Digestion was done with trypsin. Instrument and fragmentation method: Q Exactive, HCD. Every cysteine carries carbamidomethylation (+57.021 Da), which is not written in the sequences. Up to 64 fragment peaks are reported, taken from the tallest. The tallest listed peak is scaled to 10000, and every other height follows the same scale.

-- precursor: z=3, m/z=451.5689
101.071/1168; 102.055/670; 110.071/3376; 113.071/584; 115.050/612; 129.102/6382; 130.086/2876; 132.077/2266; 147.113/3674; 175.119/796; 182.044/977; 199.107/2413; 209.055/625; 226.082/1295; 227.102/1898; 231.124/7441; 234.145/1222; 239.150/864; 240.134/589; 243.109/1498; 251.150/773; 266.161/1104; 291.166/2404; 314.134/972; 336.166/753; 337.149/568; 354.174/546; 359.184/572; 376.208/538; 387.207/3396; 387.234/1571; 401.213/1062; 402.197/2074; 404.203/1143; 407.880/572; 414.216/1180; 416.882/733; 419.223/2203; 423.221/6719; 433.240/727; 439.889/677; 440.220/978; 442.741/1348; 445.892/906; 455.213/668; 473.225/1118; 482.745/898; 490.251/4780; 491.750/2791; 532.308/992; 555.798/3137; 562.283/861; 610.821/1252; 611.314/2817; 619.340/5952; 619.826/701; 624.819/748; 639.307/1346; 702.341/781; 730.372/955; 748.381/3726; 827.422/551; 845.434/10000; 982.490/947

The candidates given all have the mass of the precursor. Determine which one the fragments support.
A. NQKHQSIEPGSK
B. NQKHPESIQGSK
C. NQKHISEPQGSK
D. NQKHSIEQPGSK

The answer is B.

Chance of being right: 99%
Ion assignments:
y8	845.434
y8++	423.221
y1-H2O	129.102
y6	619.340
b4-H2O	490.251
y7	748.381
y1	147.113
imm H	110.071
y10++	555.798
y1-NH3	130.086
y11-NH3++	611.314
y9++	491.750
internal PE-CO	199.107
y3	291.166
y4	419.223
y4-NH3	402.197
internal PE	227.102
b2	243.109
b2-NH3	226.082
y11-H2O++	610.821
y2	234.145
y8-H2O++	414.216
imm Q	101.071
internal KH	266.161
y4-H2O	401.213
y5	532.308
internal PES	314.134
y7-H2O	730.372
y9	982.490
precursor-NH3+++	445.892
y9-H2O++	482.745
y11++	619.826
imm E	102.055
y8-H2O	827.422
b3-NH3	354.174